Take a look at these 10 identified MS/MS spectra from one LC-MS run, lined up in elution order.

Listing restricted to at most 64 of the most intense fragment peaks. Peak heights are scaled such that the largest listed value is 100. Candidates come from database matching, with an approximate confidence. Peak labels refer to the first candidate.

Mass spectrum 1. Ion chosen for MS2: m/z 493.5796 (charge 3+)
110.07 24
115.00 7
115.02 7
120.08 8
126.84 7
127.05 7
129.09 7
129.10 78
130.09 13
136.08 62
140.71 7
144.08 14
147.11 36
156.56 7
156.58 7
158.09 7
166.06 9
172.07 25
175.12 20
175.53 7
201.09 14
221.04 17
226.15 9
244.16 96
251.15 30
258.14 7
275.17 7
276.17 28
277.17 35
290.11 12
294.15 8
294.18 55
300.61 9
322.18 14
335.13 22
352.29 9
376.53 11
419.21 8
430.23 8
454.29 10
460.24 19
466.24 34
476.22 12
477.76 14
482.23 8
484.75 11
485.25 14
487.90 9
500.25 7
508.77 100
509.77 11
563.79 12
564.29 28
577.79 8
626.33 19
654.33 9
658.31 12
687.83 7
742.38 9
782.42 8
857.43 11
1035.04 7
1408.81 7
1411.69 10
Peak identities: y1 147.11, y8 626.33, y9 782.42, y10(2+) 460.24, y11(2+) 508.77, y13(2+) 654.33, b2 172.07, b3 335.13, y1-H2O 129.10, y1-NH3 130.09, y12-NH3(2+) 564.29, b14-NH3(2+) 658.31, a2 144.08, precursor-NH3(3+) 487.90, immonium H 110.07, immonium Y 136.08
Best match: NGYQPHRPPGGGGGK
Probability correct: 0.99
Precursor error: -0.3 ppm; Taxon: Homo sapiens

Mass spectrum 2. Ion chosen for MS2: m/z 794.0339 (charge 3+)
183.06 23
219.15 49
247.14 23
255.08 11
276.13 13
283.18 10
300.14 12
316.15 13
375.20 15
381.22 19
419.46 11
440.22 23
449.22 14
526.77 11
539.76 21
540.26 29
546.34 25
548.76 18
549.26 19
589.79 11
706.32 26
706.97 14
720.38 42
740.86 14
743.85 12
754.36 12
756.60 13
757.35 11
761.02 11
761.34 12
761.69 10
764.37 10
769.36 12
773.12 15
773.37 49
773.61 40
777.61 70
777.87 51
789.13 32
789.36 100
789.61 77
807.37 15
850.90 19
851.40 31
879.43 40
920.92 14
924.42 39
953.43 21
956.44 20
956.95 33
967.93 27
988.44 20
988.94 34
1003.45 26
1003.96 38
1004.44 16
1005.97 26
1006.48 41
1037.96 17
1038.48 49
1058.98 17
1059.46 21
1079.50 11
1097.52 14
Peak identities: y3 381.22, y6 720.38, y16(2+) 924.42, y17(2+) 967.93, y18(2+) 1003.45, b2 247.14, b3 375.20, y19-NH3(2+) 1058.98, a2 219.15, y18(2+) isotope 1003.96
Best match: VFQASPEDHEKYGGDPQNPHK
Probability correct: 0.90
Precursor error: -3.4 ppm; Taxon: Homo sapiens

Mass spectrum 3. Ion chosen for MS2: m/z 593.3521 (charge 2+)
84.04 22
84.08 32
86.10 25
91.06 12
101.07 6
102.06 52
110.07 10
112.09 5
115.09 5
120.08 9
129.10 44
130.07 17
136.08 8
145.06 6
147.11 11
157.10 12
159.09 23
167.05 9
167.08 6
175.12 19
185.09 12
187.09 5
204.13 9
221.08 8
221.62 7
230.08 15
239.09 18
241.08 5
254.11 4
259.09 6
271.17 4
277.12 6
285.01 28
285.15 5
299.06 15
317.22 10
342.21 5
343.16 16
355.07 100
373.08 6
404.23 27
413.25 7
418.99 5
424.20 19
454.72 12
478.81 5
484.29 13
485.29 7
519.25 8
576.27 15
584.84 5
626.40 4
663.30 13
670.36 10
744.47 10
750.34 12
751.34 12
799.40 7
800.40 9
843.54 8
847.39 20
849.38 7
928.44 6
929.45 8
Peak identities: y1 147.11, y6 744.47, y7 843.54, y8(2+) 478.81, b2 230.08, b3 343.16, y1-H2O 129.10, precursor-NH3(2+) 584.84, immonium E-H2O 84.04, immonium K-NH3 84.08, immonium L/I 86.10, immonium E 102.06, immonium R-NH3 112.09
Best match: NDLVEALKRK
Probability correct: 0.90
Precursor error: +1.6 ppm; Taxon: Homo sapiens

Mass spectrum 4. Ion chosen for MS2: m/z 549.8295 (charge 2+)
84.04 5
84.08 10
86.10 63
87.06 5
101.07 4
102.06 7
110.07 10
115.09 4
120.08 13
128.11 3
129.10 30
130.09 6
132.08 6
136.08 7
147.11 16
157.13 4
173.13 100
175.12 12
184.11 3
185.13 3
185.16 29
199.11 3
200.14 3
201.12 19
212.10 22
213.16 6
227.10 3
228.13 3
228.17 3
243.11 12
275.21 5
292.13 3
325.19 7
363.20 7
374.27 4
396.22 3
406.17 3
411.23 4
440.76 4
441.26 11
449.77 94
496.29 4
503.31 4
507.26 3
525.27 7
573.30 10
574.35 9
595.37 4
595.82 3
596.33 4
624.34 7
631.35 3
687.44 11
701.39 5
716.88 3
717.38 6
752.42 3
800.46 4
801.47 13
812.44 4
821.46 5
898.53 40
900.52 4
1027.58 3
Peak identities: y1 147.11, y2 275.21, y3 374.27, y4 503.31, y5 574.35, y6 687.44, y7 801.47, y8 898.53, y8(2+) 449.77, b2 201.12, b6 596.33, y1-H2O 129.10, y1-NH3 130.09, y8-H2O(2+) 440.76, y8-NH3(2+) 441.26, a2 173.13, internal-LA-CO 157.13, internal-PN-CO 184.11, internal-LA 185.13, internal-NL-CO 200.14, internal-PN 212.10, internal-NL 228.13, internal-IPN 325.19, internal-PNLA 396.22, internal-PNLAE 525.27, internal-PNLAEV 624.34, immonium E-H2O 84.04, immonium K-NH3 84.08, immonium L/I 86.10, immonium N 87.06, immonium E 102.06
Best match: SIPNLAEVKK
Probability correct: 0.99
Precursor error: -0.0 ppm; Taxon: Homo sapiens

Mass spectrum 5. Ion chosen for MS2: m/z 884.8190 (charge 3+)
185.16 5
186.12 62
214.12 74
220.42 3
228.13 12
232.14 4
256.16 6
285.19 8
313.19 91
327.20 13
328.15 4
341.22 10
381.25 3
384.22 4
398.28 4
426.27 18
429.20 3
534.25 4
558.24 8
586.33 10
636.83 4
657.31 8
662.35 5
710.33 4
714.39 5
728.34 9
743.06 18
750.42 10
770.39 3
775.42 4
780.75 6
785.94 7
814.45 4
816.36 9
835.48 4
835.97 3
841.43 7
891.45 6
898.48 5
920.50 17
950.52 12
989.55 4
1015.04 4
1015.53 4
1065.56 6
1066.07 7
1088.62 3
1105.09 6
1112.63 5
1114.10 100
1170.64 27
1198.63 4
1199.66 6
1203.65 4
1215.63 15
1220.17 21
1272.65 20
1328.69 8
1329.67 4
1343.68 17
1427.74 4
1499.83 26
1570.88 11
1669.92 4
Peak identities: y4 534.25, y5 662.35, y6 775.42, y8 989.55, y9 1088.62, y10 1203.65, y13 1499.83, y13(2+) 750.42, y14 1570.88, y14(2+) 785.94, y15 1669.92, y15(2+) 835.48, y17(2+) 950.52, y18(2+) 1015.04, y19(2+) 1065.56, y20(2+) 1114.10, y21(2+) 1170.64, y21(3+) 780.75, y22(2+) 1220.17, b2 214.12, b3 313.19, b4 426.27, y20-H2O(2+) 1105.09, a2 186.12, a3 285.19, a4 398.28, internal-PTE 328.15, internal-PTET 429.20, internal-PTETE 558.24, internal-PTETEV 657.31
Best match: NVVLPTETEVAPAKDVTLLKETER
Probability correct: 0.99
Precursor error: -1.1 ppm; Taxon: Homo sapiens

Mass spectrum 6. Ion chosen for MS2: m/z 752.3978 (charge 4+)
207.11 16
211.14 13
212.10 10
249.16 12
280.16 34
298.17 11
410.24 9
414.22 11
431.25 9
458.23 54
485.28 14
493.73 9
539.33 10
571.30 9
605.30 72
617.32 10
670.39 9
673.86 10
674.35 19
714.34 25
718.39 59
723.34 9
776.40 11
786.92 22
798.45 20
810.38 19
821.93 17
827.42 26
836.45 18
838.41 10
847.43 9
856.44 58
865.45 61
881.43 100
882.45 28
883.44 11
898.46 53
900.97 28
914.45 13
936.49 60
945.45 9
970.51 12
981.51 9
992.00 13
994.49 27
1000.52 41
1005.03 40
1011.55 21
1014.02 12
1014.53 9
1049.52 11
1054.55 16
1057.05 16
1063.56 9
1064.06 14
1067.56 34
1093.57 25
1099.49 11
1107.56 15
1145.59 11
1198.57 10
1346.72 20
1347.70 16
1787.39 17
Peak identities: y4 458.23, y5 605.30, y6 718.39, y9 1067.56, b6 670.39, b7 798.45, b12(2+) 617.32, b13 1346.72, b13(2+) 673.86, b16(2+) 821.93, b17(2+) 865.45, b19(2+) 970.51, b20(2+) 1014.02, b21(2+) 1063.56, y9-H2O 1049.52, y12-NH3 1347.70, y12-NH3(2+) 674.35, b17-H2O(2+) 856.44, b20-H2O(2+) 1005.03, b21-H2O(2+) 1054.55, internal-SPI-H2O 280.16, internal-SPI 298.17, internal-LAQP 410.24, b21(2+) isotope 1064.06
Best match: SLRELAQPSGGHLPQASPISVYLFPGER
Probability correct: 0.90
Precursor error: -3.4 ppm; Taxon: Homo sapiens

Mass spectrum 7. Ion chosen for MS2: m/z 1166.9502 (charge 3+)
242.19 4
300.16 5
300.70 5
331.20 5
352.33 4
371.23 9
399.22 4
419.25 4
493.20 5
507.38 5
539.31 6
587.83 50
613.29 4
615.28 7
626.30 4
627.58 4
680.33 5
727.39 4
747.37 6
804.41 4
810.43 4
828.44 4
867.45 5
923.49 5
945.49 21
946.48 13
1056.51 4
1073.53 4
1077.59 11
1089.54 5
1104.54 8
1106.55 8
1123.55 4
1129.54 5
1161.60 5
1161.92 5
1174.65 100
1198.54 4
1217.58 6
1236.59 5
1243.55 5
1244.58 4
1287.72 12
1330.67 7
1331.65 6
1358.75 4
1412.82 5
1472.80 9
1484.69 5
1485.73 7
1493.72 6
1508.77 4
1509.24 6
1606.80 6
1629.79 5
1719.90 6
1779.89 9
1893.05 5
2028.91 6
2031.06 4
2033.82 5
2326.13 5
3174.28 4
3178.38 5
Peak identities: y7 867.45, y9 1077.59, y9(2+) 539.31, y10 1174.65, y10(2+) 587.83, y11 1287.72, y12 1358.75, y13 1472.80, y16 1779.89, y17 1893.05, b2 242.19, b3 371.23, b6 727.39, b7 828.44, b10 1089.54, b11 1217.58, b12 1330.67, b13 1493.72, b13(2+) 747.37, b14 1606.80, b15 1719.90, b20(2+) 1106.55, b7-H2O 810.43, b17-H2O(2+) 923.49
Best match: IKEINETSSSQLYLLGSYNALPPLHEALLER
Probability correct: 0.99
Precursor error: -3.4 ppm; Taxon: Homo sapiens

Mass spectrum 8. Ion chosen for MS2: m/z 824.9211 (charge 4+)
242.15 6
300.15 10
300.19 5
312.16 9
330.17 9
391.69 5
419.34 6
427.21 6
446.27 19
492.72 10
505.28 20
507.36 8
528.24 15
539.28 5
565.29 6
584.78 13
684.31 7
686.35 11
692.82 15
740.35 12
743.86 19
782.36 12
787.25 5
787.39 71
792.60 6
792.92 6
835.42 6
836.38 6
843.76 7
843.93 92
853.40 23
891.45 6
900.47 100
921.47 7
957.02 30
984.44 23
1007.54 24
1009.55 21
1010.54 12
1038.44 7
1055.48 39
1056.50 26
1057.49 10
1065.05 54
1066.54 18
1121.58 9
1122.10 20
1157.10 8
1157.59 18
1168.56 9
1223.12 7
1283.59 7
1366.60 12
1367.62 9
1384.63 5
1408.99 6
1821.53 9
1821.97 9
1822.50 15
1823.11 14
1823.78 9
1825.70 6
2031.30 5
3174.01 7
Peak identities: y4 446.27, y9(2+) 565.29, y11(2+) 686.35, y12(2+) 743.86, y13(2+) 787.39, y14(2+) 843.93, y15(2+) 900.47, y16(2+) 957.02, y17(2+) 1007.54, y18(2+) 1065.05, y19(2+) 1121.58, y20(2+) 1157.10, b5 539.28, b7 782.36, b7(2+) 391.69, b8 853.40, b8(2+) 427.21, b9 984.44, b9(2+) 492.72, b10 1055.48, b10(2+) 528.24, b11 1168.56, b11(2+) 584.78, b12 1283.59, b13 1384.63, b13(2+) 692.82, y14-NH3(2+) 835.42, y15-H2O(2+) 891.45, b8-NH3 836.38, b10-NH3 1038.44, b13-H2O 1366.60, b13-NH3 1367.62, b13-NH3(2+) 684.31, b14-H2O(2+) 740.35, a3 312.16, internal-AID 300.15, internal-IDT 330.17, y20(2+) isotope 1157.59
Best match: [Gln->pyro-Glu]-QVEKANEAMAIDTLLISDELFRHQDVATR
Probability correct: 0.99
Precursor error: +1.4 ppm; Taxon: Homo sapiens

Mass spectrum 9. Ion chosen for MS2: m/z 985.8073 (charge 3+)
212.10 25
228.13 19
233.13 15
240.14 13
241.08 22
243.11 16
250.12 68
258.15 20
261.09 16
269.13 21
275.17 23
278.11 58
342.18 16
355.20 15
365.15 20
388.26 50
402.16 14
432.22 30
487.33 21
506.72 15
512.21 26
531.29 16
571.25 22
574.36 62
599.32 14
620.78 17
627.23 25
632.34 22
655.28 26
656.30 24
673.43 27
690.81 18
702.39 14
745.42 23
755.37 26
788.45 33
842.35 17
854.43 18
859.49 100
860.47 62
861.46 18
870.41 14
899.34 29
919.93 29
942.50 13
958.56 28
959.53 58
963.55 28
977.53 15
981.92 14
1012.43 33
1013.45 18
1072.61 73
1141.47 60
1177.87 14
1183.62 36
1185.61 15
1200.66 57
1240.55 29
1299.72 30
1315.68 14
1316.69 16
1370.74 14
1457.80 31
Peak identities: y2 275.17, y3 388.26, y4 487.33, y5 574.36, y6 673.43, y7 788.45, y8 859.49, y9 958.56, y10 1072.61, y11 1200.66, y12 1299.72, y14 1457.80, y2-NH3 258.15, y11-NH3 1183.62, b2-H2O 241.08, internal-PGG 212.10, internal-PGGG 269.13, internal-VQN 342.18
Best match: [Acetyl]-SEPGGGGGEDGSAGLEVSAVQNVADVSVLQK
Probability correct: 0.90
Precursor error: -3.5 ppm; Taxon: Homo sapiens

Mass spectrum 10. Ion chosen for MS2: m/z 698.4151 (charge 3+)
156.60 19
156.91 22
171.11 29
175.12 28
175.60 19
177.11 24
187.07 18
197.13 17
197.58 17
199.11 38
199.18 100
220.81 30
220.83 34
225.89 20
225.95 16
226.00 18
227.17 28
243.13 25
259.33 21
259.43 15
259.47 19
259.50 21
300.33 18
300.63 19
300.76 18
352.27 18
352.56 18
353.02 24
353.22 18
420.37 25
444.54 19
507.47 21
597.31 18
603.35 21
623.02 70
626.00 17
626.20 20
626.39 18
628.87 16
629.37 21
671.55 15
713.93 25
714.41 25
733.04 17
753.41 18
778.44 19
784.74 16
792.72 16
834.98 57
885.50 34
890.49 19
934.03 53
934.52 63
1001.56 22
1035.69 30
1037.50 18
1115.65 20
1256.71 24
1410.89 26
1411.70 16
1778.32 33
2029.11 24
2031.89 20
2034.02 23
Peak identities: y1 175.12, y5 603.35, y9 1001.56, y12 1256.71, y12(2+) 628.87, y14(2+) 713.93, y15(2+) 778.44, y16(2+) 834.98, y17(2+) 885.50, y18(2+) 934.03, y18(3+) 623.02, b2 227.17, a2 199.18, y12(2+) isotope 629.37
Best match: ILPTLEAVAALGNKVVESLR
Probability correct: 0.90
Precursor error: -1.0 ppm; Taxon: Homo sapiens

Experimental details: The sample derives from Homo sapiens. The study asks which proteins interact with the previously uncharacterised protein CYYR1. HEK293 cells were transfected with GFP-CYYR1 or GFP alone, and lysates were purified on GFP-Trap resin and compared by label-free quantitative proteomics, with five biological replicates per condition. enzyme=trypsin. Fragmentation by HCD; spectra measured on Q Exactive HF-X.